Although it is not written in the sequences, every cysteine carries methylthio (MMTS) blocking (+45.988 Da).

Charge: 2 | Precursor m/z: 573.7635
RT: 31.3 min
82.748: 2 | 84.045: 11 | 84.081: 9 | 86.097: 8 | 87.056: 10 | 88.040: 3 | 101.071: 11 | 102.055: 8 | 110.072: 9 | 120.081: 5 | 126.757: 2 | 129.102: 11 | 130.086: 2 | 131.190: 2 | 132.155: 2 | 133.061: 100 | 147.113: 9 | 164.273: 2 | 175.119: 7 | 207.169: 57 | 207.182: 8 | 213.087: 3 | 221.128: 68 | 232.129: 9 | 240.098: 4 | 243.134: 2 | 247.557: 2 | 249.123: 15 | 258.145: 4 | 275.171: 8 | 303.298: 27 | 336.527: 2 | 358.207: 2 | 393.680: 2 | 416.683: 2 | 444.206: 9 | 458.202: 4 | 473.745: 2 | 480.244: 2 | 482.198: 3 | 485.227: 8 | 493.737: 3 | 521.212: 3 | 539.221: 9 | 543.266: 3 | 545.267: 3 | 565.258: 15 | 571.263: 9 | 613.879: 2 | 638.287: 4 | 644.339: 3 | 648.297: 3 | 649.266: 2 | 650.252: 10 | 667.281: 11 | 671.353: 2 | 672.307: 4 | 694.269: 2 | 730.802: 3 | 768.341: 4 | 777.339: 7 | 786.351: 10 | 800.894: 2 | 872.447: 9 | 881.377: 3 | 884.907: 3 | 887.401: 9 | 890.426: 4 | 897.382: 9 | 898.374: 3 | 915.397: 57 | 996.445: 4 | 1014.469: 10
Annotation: 133.06 -> y1 +N | 232.13 -> y2 +V | 249.12 -> b2 +TF | 571.26 -> b5 +QGH | 672.31 -> b6 +T | 786.35 -> b7 +N | 393.68 -> b7++ | 915.40 -> b8 +E | 458.20 -> b8++ | 1014.47 -> b9 +V | 881.38 -> y8-NH3 | 768.34 -> b7-H2O | 897.38 -> b8-H2O | 898.37 -> b8-NH3 | 996.45 -> b9-H2O | 221.13 -> a2 | 543.27 -> a5 | 887.40 -> a8 | 444.21 -> TNEV internal | 482.20 -> HTNE internal | 84.05 -> imm E-H2O | 87.06 -> imm N | 101.07 -> imm Q | 102.06 -> imm E | 110.07 -> imm H | 120.08 -> imm F
Best match: TFQGHTNEVN (firm)
Modifications: none
Elemental formula: C48H71N15O18
Mass error: +2.0 ppm
Bond coverage: 6 of 9
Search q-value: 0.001

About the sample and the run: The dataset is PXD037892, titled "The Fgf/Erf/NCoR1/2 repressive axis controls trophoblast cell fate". The analysed material came from Mus musculus. Recorded for this sample: strain: TSGFP trophoblast stem cell line; material: trophoblast stem cells; genotype: Tbl1x-3xFlag overexpression; treatment: PD0325901; dose: 3 µM; extract: anti-FLAG co-immunoprecipitation of nuclear extract, on-bead digest; method: Q Exactive HF. Peptides were produced with trypsin as the protease. Fragmentation type: HCD.